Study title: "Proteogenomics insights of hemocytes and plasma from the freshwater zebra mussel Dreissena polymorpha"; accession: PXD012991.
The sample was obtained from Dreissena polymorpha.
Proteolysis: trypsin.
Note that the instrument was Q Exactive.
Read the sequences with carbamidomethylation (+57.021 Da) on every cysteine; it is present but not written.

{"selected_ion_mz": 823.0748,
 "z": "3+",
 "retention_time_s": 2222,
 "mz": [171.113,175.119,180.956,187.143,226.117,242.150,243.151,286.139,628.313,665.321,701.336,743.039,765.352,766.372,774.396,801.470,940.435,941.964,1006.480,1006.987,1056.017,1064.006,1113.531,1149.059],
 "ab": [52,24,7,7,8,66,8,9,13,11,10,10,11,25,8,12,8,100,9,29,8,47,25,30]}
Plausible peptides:
#1 AVAVDEPQKEAEAVNPEEETRR	fairly high
PTMs: none | Share of listed intensity explained: 78% | Cleavages seen: 8 of 21 | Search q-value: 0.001 | Organism: Dreissena polymorpha | Neutral mass: 2466.203 Da | Residues whose order the peaks leave open: A1-V2, P7-K9, E10-A11, E12-R21
Peak identities: y16^2 941.964, b3 242.150, b2 171.113, y18^2 1064.006, y20^2 1149.059, y19^2 1113.531, y20^3 766.372, y1 175.119, y11^2 665.321, y13^2 765.352, AVD internal 286.139, y17^2 1006.480, PQ internal 226.117